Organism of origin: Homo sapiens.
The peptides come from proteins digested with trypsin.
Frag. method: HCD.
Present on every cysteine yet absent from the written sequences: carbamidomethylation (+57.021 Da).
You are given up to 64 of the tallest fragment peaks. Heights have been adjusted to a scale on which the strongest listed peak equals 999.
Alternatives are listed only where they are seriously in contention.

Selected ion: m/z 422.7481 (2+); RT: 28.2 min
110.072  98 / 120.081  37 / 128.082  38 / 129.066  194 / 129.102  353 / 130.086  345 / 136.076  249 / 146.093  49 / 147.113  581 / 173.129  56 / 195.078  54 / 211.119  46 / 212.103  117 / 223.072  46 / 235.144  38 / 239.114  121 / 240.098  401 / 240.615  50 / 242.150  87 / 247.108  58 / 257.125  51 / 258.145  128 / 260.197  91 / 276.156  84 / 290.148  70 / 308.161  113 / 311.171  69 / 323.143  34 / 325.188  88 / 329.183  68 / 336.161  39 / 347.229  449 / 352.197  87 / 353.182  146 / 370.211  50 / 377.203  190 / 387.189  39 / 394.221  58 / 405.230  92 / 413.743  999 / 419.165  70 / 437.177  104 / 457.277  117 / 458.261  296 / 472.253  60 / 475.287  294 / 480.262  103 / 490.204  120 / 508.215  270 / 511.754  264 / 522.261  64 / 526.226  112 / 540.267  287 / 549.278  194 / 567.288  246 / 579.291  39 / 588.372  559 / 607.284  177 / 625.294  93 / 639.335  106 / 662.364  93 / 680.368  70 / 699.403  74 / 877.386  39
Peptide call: QQLQSIK
Match confidence: 99%
Chemical formula: C36H65N11O12 | Theoretical neutral mass: 843.4814 Da | Precursor mass error: +0.3 ppm | Bonds covered: 5 of 6
Peak assignments:
110.072  98 = n/a / 120.081  37 = n/a / 128.082  38 = n/a / 129.066  194 = n/a / 129.102  353 = y1-18 / 130.086  345 = y1-17 / 136.076  249 = n/a / 146.093  49 = n/a / 147.113  581 = y1 / 173.129  56 = n/a / 195.078  54 = n/a / 211.119  46 = n/a / 212.103  117 = n/a / 223.072  46 = n/a / 235.144  38 = n/a / 239.114  121 = b2-18 / 240.098  401 = b2-17 / 240.615  50 = n/a / 242.150  87 = int(QL) / 247.108  58 = n/a / 257.125  51 = b2 / 258.145  128 = n/a / 260.197  91 = y2 / 276.156  84 = n/a / 290.148  70 = n/a / 308.161  113 = n/a / 311.171  69 = int(LQS-18) / 323.143  34 = n/a / 325.188  88 = n/a / 329.183  68 = int(LQS) / 336.161  39 = n/a / 347.229  449 = y3 / 352.197  87 = b3-18 / 353.182  146 = b3-17 / 370.211  50 = b3 / 377.203  190 = n/a / 387.189  39 = n/a / 394.221  58 = n/a / 405.230  92 = n/a / 413.743  999 = precursor-18^2 / 419.165  70 = n/a / 437.177  104 = n/a / 457.277  117 = y4-18 / 458.261  296 = y4-17 / 472.253  60 = n/a / 475.287  294 = y4 / 480.262  103 = b4-18 / 490.204  120 = n/a / 508.215  270 = n/a / 511.754  264 = n/a / 522.261  64 = n/a / 526.226  112 = n/a / 540.267  287 = n/a / 549.278  194 = n/a / 567.288  246 = b5-18 / 579.291  39 = n/a / 588.372  559 = y5 / 607.284  177 = n/a / 625.294  93 = n/a / 639.335  106 = n/a / 662.364  93 = n/a / 680.368  70 = b6-18 / 699.403  74 = y6-17 / 877.386  39 = n/a